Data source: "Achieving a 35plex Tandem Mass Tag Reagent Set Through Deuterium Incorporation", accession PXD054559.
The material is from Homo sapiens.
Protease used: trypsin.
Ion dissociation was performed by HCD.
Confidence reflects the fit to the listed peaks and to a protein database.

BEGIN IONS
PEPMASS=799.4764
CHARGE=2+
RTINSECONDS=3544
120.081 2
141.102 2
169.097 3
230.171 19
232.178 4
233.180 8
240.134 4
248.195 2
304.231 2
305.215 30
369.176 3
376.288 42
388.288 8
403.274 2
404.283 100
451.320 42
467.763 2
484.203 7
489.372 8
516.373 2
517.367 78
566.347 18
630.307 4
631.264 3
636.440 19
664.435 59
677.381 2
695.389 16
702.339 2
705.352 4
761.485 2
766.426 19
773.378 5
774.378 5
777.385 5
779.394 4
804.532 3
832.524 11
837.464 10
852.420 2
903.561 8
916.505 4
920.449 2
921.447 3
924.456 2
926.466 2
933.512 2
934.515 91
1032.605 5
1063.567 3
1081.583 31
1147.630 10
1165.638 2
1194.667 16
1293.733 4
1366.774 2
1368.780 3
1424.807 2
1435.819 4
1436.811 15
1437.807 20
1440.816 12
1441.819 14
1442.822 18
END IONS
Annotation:
451.32,y1 +K(tmtpro)
566.35,y2 +D
695.39,y3 +E
766.43,y4 +A
837.46,y5 +A
934.52,y6 +P
467.76,y6^2
1081.58,y7 +F
1194.67,y8 +I
404.28,b1 +(tmtpro)-V
517.37,b2 +I
664.44,b3 +F
761.49,b4 +P
832.52,b5 +A
903.56,b6 +A
1032.61,b7 +E
1147.63,b8 +D
677.38,y3-H2O
916.51,y6-H2O
1063.57,y7-H2O
376.29,a1
489.37,a2
636.44,a3
804.53,a5
141.10,internal PA-CO
169.10,internal PA
240.13,internal PAA
369.18,internal PAAE
484.20,internal PAAED
120.08,imm F
305.22,tag ion
Sequence: (tmtpro)-VIFPAAEDK(tmtpro)
ID confidence: 0.99
Modifications: a TMTpro tag on the N-terminus and a TMTpro tag on K9 | Elemental formula: C62[13C]14H122N12[15N]4O20 | Theoretical neutral mass: 1596.9372 Da | Mass error: +0.6 ppm | Backbone bonds with an ion: 8 of 8 | Source protein: Vigilin (HDLBP, Q00341) | Residues: 761-769 | Organism: Homo sapiens | Precursor neutral mass: 1596.938 Da